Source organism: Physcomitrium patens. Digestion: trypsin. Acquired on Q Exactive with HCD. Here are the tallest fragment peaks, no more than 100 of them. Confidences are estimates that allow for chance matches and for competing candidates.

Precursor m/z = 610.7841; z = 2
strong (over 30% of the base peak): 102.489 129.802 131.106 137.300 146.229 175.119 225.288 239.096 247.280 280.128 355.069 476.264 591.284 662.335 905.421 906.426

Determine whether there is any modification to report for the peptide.
No.

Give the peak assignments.
y1 +R 175.119
y4 +AVM 476.264
y5 +D 591.284
y6 +A 662.335
y8 +NE 905.421

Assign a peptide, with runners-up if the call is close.
1) ESVNEADAVMR: 99%

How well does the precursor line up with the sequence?
The calculated m/z is 610.7824, so the error is +2.7 ppm.

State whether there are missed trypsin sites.
Zero missed sites.

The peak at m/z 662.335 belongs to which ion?
m/z 662.335 is identified as y6, representing the last 6 residues (ADAVMR), charge 1+.